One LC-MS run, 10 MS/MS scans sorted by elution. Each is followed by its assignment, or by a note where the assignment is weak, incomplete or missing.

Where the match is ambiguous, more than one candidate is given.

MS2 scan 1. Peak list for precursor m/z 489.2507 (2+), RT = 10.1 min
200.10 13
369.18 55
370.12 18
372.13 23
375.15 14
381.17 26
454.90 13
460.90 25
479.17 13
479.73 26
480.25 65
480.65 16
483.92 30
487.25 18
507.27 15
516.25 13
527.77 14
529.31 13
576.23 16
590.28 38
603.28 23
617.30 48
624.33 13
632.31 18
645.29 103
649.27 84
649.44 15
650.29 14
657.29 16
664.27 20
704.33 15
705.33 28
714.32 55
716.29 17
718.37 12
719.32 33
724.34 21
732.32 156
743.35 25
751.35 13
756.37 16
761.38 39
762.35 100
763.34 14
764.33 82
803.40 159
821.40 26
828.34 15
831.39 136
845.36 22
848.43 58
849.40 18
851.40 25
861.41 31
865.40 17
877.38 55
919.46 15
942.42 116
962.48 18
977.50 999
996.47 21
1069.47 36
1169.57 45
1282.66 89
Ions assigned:
y6 724.34
y7 +P 821.40
b3 +RPD 369.18
b4 +F 516.25
b5 +E 645.29
b6 +S 732.32
b7 +V 831.39
b6-H2O 714.32
a5 617.30
a6 704.33
a7 803.40
prec-H2O^2 480.25
prec 977.50
int(DFES) 479.17
Peptide call: RPDFESVK
Reliability: very likely
Elemental formula: C43H68N12O14; Calculated mass: 976.4978 Da; Share of listed intensity explained: 56%; Bond coverage: 7 of 7; Order not fixed by the main ion series: none

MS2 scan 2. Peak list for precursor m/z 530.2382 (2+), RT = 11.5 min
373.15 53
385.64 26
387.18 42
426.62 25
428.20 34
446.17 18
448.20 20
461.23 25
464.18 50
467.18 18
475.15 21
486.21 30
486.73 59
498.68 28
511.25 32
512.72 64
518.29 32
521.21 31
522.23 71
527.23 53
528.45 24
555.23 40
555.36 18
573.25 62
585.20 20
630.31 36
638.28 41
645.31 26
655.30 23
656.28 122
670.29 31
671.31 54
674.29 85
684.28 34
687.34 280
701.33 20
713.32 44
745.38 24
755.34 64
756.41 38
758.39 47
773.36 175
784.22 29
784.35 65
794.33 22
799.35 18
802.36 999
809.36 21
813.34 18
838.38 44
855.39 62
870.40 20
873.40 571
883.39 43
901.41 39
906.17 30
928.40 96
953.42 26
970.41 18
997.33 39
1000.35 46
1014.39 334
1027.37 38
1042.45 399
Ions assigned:
y7 687.34
y8 +D 802.36
y9 +A 873.40
b3 +WAD 373.15
y8-H2O 784.35
y9-H2O 855.39
y9-H2O^2 428.20
b6-NH3 670.29
b8-NH3 838.38
b9-NH3 953.42
Peptide call: WADGTRPADA
Reliability: long shot

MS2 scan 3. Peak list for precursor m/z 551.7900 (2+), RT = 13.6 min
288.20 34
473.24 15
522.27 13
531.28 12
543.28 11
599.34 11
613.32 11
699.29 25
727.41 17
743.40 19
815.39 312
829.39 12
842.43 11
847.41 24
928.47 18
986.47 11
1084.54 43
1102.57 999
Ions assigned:
y2 +LR 288.20
y7 847.41
b7 815.39
b8 +L 928.47
y4-NH3 473.24
y7-H2O 829.39
y8-NH3 986.47
prec-NH3^2 543.28
Peptide call: VRDELSDLR
Reliability: toss-up

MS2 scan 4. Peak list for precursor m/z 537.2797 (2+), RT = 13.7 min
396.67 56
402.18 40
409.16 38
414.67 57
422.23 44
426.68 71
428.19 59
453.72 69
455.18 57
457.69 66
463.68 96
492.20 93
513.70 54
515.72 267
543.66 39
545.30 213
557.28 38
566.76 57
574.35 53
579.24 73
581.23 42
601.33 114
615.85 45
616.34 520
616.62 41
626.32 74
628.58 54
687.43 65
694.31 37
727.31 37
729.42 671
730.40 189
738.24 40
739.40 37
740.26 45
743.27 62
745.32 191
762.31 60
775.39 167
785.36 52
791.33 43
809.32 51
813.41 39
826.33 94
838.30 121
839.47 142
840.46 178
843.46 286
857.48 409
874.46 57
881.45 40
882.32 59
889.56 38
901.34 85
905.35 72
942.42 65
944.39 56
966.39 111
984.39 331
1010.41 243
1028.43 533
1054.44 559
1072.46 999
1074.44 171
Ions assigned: none made
Peptide call: no peptide assigned

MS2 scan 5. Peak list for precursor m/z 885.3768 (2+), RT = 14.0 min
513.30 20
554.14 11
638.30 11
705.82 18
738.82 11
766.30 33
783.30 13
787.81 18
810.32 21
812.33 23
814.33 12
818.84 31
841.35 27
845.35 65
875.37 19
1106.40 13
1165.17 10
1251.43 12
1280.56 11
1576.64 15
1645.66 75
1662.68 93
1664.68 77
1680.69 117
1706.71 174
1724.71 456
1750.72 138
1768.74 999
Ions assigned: none made
Peptide call: no peptide assigned

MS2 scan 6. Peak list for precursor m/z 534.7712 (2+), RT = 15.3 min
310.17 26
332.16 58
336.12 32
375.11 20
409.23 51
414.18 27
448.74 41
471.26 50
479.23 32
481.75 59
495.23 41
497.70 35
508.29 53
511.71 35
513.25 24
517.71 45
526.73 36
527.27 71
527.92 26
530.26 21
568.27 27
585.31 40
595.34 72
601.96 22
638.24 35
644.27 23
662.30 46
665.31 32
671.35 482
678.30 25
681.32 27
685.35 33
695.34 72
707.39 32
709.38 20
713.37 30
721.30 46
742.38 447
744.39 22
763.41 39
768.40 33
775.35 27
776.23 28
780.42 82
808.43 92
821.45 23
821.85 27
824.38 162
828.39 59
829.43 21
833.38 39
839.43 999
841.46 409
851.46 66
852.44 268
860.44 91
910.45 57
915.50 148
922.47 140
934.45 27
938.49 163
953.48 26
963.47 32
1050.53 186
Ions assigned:
y4 508.29
y5 +Y 671.35
y6 +A 742.38
y7 +P 839.43
y8-H2O 922.47
int(PAY) 332.16
Peptide call: AGTPAYYAVR
Reliability: toss-up

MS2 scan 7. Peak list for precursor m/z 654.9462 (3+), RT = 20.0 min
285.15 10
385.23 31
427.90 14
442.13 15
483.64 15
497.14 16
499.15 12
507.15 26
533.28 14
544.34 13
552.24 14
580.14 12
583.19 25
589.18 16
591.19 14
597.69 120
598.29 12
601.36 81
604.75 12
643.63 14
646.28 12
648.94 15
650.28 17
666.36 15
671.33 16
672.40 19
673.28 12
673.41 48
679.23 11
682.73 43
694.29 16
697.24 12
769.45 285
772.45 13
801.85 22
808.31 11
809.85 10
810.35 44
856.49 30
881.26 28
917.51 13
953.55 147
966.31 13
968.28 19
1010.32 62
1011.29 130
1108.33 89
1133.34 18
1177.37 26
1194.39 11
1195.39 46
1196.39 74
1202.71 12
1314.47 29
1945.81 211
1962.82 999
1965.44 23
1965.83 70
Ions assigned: none made
Peptide call: no confident match

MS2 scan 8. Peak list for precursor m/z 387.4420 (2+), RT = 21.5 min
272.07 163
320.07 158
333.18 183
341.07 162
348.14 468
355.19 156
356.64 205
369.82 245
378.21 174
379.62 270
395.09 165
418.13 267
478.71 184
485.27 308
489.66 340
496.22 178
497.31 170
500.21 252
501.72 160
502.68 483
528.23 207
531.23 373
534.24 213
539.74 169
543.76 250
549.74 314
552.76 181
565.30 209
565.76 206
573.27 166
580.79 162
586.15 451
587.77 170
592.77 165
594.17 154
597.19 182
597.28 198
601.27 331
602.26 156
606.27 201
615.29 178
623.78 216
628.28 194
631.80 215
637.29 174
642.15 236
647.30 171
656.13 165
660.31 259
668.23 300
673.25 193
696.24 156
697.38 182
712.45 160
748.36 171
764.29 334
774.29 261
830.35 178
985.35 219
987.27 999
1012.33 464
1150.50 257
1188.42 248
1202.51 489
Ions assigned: none made
Peptide call: not identified

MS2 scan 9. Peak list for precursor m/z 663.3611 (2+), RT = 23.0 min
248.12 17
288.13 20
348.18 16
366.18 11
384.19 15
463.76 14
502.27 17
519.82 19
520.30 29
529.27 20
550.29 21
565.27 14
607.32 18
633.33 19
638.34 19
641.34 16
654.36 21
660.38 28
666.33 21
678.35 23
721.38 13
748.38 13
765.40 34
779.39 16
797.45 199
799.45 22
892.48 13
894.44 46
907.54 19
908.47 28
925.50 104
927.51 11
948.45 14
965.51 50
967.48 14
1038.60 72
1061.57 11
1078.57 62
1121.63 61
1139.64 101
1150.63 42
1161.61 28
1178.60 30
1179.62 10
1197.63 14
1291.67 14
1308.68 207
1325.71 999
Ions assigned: none made
Peptide call: unassigned

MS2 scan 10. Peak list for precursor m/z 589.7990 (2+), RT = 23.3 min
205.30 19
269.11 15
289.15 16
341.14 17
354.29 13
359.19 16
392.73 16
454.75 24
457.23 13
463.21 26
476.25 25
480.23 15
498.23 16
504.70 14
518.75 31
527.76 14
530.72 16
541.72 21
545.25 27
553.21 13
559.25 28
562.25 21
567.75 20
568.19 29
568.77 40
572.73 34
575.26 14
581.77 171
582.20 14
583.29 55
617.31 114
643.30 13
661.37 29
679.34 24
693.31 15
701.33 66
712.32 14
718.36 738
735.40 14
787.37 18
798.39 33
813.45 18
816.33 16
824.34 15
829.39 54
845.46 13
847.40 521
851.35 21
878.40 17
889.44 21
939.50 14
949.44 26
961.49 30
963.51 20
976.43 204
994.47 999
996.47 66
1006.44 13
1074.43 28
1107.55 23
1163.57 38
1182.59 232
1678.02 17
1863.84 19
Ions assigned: none made
Peptide call: no reliable match

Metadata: Species of origin: Periconia digitata. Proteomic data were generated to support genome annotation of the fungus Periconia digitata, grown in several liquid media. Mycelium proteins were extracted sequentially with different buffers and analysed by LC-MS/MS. Experimental condition: strain: Y3 (CNCM I-4278); material: mycelium. The protein sample was treated with trypsin for digestion. The instrument was timsTOF Pro.